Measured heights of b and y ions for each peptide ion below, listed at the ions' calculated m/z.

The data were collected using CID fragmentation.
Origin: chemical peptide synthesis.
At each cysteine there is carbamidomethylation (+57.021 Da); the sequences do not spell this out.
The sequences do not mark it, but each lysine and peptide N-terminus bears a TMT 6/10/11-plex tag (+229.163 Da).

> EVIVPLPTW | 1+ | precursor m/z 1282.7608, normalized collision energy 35
* 670.434	1000 (b4)
* 880.570	540 (b6)
* 571.365	510 (b3)
* 458.281	230 (b2)
* 767.486	90 (b5)
* 1078.671	90 (b8)
* 613.334	70 (y5)
* 359.213	40 (b1)
* 403.198	40 (y3)
* 712.403	40 (y6)
* 825.487	10 (y7)

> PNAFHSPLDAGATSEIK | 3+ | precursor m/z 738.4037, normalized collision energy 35
* 704.365	1000 (b12^2)
* 705.434	846 (y4)
* 862.926	747 (b15^2)
* 604.817	736 (b9^2)
* 640.335	539 (b10^2)
* 489.360	527 (y2)
* 806.482	494 (y5)
* 376.276	472 (y1)
* 919.468	450 (b16^2)
* 883.462	396 (b6)
* 665.874	363 (y11^2)
* 668.846	319 (b11^2)
* 934.541	319 (y7)
* 618.402	308 (y3)
* 659.371	242 (b4)
* 709.390	242 (y12^2)
* 754.888	220 (b13^2)
* 877.519	220 (y6)
* 442.235	209 (b6^2)
* 796.430	209 (b5)
* 1005.578	198 (y8)
* 490.761	165 (b7^2)
* 798.404	165 (b14^2)
* 547.303	143 (b8^2)
* 617.348	77 (y10^2)
* 1120.605	77 (y9)
* 398.719	66 (b5^2)
* 512.303	44 (b3)
* 1330.742	44 (y11)
* 441.266	33 (b2)
* 777.920	33 (y13^2)
* 851.454	33 (y14^2)
* 886.973	33 (y15^2)
* 943.994	33 (y16^2)
* 1093.599	33 (b8)
* 1208.626	33 (b9)
* 467.774	22 (y7^2)
* 560.806	22 (y9^2)
* 327.223	11 (b1)
* 980.515	11 (b7)
* 1407.722	11 (b12)

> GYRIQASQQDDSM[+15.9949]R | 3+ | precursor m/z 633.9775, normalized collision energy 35
* 746.373	1000 (b11^2)
* 688.860	625 (b10^2)
* 409.186	125 (y3)
* 459.772	125 (b6^2)
* 524.213	62 (y4)
* 789.889	62 (b12^2)

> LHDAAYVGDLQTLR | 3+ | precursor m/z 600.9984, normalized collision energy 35
* 451.259	1000 (y8^2)
* 500.277	600 (b7^2)
* 802.442	590 (y7)
* 369.211	400 (b5^2)
* 901.510	230 (y8)
* 528.787	200 (b8^2)
* 586.301	200 (b9^2)
* 642.843	140 (b10^2)
* 333.692	110 (b4^2)
* 706.872	110 (b11^2)
* 737.414	110 (b5)
* 517.309	100 (y4)
* 745.420	90 (y6)
* 298.174	70 (b3^2)
* 389.251	70 (y3)
* 532.790	70 (y9^2)
* 757.396	70 (b12^2)
* 630.393	60 (y5)
* 900.478	60 (b6)
* 288.203	30 (y2)
* 568.309	30 (y10^2)
* 813.938	30 (b13^2)
* 666.377	20 (b4)
* 1064.573	20 (y9)
* 240.660	10 (b2^2)
* 480.313	10 (b2)
* 1135.611	10 (y10)

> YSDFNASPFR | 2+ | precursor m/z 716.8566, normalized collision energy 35
* 838.421	1000 (y7)
* 595.292	920 (b3)
* 1014.473	310 (b7)
* 1040.480	210 (y9)
* 927.441	160 (b6)
* 856.404	140 (b5)
* 393.234	90 (b1)
* 1258.594	90 (b9)
* 577.309	80 (y5)
* 953.448	70 (y8)
* 419.240	60 (y3)
* 480.266	60 (b2)
* 506.272	60 (y4)
* 742.361	60 (b4)
* 691.352	40 (y6)

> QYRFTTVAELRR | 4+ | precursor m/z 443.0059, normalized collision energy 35
* 663.356	1000 (b9^2)
* 222.656	570 (y3^2)
* 532.302	220 (b11^3)
* 598.835	210 (b8^2)
* 563.316	150 (b7^2)
* 546.812	120 (y9^2)
* 175.119	100 (y1)
* 513.782	100 (b6^2)
* 473.277	70 (y8^2)
* 339.200	50 (b3^2)
* 422.754	50 (y7^2)
* 358.229	40 (b1)
* 322.696	20 (y5^2)
* 331.220	20 (y2)
* 372.230	20 (y6^2)
* 521.292	20 (b2)
* 719.898	20 (b10^2)
* 248.489	10 (y6^3)
* 412.734	10 (b4^2)
* 463.258	10 (b5^2)
* 471.265	10 (y11^3)

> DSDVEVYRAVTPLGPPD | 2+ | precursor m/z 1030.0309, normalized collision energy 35
* 547.256	1000 (b3)
* 866.462	910 (y9)
* 837.949	880 (b13^2)
* 1512.806	530 (y14)
* 775.367	480 (b5)
* 1464.753	470 (b11)
* 595.309	450 (y6)
* 1363.706	420 (b10)
* 1185.626	310 (y11)
* 1284.695	300 (y12)
* 1731.911	300 (b14)
* 328.150	280 (y3)
* 874.436	280 (b6)
* 963.512	280 (b16^2)
* 914.986	260 (b15^2)
* 696.356	250 (y7)
* 732.880	250 (b11^2)
* 646.325	210 (b4)
* 1413.737	200 (y13)
* 1714.865	190 (y16)
* 345.197	150 (b1)
* 781.407	150 (b12^2)
* 1193.600	120 (b8)
* 385.172	110 (y4)
* 1674.890	110 (b13)
* 597.304	100 (b8^2)
* 857.936	100 (y16^2)
* 682.356	90 (b10^2)
* 1022.563	80 (y10)
* 1264.637	80 (b9)
* 432.229	60 (b2)
* 1037.499	50 (b7)
* 1627.833	40 (y15)
* 632.822	30 (b9^2)
* 795.425	30 (y8)
* 814.420	30 (y15^2)
* 498.256	20 (y5)
* 756.906	20 (y14^2)

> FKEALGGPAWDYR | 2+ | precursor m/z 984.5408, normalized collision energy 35
* 1630.899	1000 (b11)
* 338.182	560 (y2)
* 934.576	250 (b4)
* 1105.542	250 (y10)
* 921.421	230 (y8)
* 863.539	200 (b3)
* 864.400	170 (y7)
* 815.953	160 (b11^2)
* 1047.660	160 (b5)
* 665.400	110 (b9^2)
* 796.425	110 (y12^2)
* 897.485	110 (b12^2)
* 734.497	100 (b2)
* 1161.703	100 (b7)
* 1104.682	90 (b6)
* 1234.585	90 (y11)
* 807.378	80 (y6)
* 1329.793	60 (b9)
* 1591.843	60 (y12)
* 1793.963	60 (b12)
* 639.289	50 (y4)
* 1034.505	50 (y9)
* 377.239	30 (b1)
* 453.209	30 (y3)
* 758.440	30 (b10^2)
* 617.796	20 (y11^2)
* 629.882	20 (b8^2)
* 1515.872	20 (b10)
* 432.704	10 (y7^2)
* 461.214	10 (y8^2)
* 552.845	10 (b6^2)